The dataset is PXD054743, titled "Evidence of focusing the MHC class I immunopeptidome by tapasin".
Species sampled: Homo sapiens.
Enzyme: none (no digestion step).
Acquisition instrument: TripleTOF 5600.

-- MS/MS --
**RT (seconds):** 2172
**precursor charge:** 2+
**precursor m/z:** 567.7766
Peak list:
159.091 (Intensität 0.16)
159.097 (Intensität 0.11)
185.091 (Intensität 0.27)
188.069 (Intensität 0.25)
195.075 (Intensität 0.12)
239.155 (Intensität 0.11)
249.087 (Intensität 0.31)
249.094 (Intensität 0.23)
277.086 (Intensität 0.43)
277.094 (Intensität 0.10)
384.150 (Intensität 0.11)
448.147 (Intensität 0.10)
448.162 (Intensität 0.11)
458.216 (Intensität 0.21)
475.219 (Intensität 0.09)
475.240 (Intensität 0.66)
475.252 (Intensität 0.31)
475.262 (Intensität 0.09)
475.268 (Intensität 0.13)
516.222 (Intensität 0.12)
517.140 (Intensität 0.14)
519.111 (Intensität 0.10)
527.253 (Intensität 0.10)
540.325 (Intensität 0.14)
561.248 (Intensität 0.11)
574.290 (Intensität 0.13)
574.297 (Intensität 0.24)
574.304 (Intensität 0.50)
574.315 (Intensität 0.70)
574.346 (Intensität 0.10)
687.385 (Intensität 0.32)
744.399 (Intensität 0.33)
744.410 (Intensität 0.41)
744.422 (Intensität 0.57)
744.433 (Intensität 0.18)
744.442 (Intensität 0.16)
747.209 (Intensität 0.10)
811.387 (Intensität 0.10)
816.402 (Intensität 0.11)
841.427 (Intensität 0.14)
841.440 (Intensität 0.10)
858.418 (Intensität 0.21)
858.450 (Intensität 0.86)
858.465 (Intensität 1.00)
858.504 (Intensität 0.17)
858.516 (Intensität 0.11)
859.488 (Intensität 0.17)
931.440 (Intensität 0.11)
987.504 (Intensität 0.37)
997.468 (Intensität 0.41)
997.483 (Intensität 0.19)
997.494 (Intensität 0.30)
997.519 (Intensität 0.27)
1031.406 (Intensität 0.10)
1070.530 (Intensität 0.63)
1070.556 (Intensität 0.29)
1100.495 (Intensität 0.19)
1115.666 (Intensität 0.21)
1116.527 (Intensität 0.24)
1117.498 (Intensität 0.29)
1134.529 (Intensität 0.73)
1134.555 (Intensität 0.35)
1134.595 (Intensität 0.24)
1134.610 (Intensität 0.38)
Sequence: M[Oxidation]ENGIVRNW (prob. 99%)
Modifications: oxidation on M1
Formula: C48H75N15O15S
Intensity explained: 35%
Observed mass: 1133.539 Da
Peak identities: 159.091 [Imm-W], 249.087 [a_2], 277.086 [b_2], 384.150 [b_4-CH4SO], 448.147 [b_4], 458.216 [y_3-NH3], 475.240 [y_3], 574.315 [y_4], 687.385 [y_5], 744.410 [y_6], 816.402 [b_7], 841.427 [y_7-NH3], 858.465 [y_7], 987.504 [y_8], 1134.529 [precursor]